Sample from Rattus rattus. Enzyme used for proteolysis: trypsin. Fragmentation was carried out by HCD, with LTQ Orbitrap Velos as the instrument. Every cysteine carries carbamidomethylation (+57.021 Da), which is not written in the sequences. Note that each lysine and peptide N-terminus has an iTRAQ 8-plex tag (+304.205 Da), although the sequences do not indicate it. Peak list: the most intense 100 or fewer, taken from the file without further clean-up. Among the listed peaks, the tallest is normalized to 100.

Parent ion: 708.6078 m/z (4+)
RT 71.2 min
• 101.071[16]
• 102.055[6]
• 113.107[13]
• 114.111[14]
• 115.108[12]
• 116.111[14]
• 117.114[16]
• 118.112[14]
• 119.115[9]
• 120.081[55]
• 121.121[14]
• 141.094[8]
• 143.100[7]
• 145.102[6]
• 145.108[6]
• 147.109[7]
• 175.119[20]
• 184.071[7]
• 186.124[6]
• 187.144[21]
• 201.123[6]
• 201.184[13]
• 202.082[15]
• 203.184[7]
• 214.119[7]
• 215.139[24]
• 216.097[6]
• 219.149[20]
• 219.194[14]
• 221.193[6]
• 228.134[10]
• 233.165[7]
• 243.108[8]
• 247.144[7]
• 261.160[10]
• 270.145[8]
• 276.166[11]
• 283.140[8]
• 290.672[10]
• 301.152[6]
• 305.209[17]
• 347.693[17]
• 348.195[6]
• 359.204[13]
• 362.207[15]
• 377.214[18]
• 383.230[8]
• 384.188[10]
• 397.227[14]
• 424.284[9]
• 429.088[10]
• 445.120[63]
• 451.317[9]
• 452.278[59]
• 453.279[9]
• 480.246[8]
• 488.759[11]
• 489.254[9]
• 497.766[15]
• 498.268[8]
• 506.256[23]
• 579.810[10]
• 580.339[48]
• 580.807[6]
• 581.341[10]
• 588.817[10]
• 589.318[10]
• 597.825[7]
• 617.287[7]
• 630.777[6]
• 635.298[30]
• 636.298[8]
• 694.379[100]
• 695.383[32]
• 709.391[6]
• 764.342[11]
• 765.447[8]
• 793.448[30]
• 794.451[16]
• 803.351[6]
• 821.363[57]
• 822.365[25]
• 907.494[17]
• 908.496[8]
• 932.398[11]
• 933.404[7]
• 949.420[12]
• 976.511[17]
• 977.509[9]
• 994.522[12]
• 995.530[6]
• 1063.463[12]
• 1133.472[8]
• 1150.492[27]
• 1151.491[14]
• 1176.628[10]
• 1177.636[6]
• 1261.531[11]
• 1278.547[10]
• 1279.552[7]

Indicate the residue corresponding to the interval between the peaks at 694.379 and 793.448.
Delta = 99.069; match: valine (V) (residue mass 99.068).

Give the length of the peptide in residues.
It contains 22 residues.

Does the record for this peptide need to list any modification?
Negative.

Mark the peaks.
ion	m/z
b3	694.379
b1	452.278
y7	821.363
b2	580.339
b3 13C	695.383
b4	793.448
y5	635.298
y10	1150.492
y7 13C	822.365
int TL	215.139
y4	506.256
int TL-CO	187.144
y1	175.119
int FV-CO	219.149
y3	377.214
b5	907.494
b6-H2O	976.511
cleaved tag	305.209
imm. Q	101.071
reporter ion	117.114
b4 13C	794.451
int NS	202.082
int TLF	362.207
y10 13C	1151.491
reporter ion	121.121
reporter ion	114.111
reporter ion	116.111
reporter ion	118.112
reporter ion	113.107
y3-H2O	359.204
reporter ion	115.108
y9	1063.463
b6	994.522
y8	949.420
y2	276.166
y6	764.342
y11-NH3	1261.531
y8-NH3	932.398
int LF	261.160
b2 13C	581.341
int VQ	228.134
y11	1278.547
b8-H2O	1176.628
b1 13C	453.279
a1	424.284
b6-H2O 13C	977.509
reporter ion	119.115
a4	765.447
b5 13C	908.496
int QN	243.108
y10-NH3	1133.472
int VNS-H2O	283.140
y5 13C	636.298
int NS-H2O	184.071
int FV	247.144
int LF-CO	233.165
y11 13C	1279.552
int NV	214.119
y5-H2O	617.287
y8-NH3 13C	933.404
y7-H2O	803.351
int VNS	301.152
imm. E	102.055
int NV-CO	186.124
b8-H2O 13C	1177.636
int QS	216.097
int VT	201.123
b6 13C	995.530
y11-H2O^2+	630.777

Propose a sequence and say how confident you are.
FQNVNSVTLFVQSNQGEEETTR [99%]

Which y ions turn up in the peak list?
y1, y2, y3, y4, y5, y6, y7, y8, y9, y10 and y11.

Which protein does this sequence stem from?
Thioredoxin-like protein 1 (Txnl1, Q920J4, Rattus norvegicus), residues 238 to 259.

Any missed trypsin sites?
Zero.